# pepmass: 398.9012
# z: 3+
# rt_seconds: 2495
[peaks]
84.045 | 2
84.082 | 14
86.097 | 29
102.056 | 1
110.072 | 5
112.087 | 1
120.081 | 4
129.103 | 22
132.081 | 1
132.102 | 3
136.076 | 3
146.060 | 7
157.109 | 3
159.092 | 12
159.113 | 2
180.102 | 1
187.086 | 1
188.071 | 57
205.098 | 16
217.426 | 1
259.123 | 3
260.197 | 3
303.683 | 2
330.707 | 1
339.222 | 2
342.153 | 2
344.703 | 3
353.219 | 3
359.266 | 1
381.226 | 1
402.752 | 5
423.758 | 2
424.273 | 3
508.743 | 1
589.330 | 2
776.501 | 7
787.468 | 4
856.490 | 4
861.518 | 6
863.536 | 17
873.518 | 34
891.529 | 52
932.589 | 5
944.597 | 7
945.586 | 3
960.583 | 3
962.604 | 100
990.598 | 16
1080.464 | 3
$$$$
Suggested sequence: RVGRHVVSVW (99%)
Modifications: none
Calculated monoisotopic mass: 1193.6782 Da
Share of listed intensity explained: 57%
Backbone bonds with an ion: 5 of 9
Protein match: Angiopoietin-related protein 6 (ANGPTL6, Q8NI99)
Protein's organism: Homo sapiens
Measured neutral mass: 1193.682 Da
Peaks accounted for:
962.604 a9
891.529 b8
873.518 b8-H2O
863.536 a8
205.098 y1
990.598 b9
159.092 immonium W
110.072 immonium H
402.752 b7^2
787.468 b7-NH3
353.219 b6^2
344.703 b6-NH3^2
303.683 b5^2
589.330 y5
187.086 y1-H2O
112.087 immonium R-NH3

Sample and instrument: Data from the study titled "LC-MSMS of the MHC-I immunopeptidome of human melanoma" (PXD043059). Sample from Homo sapiens. Sample conditions: extract: MHC class I immunoprecipitated peptides. Enzyme field: none; sample not digested. Measurements were performed with orbitrap as the instrument.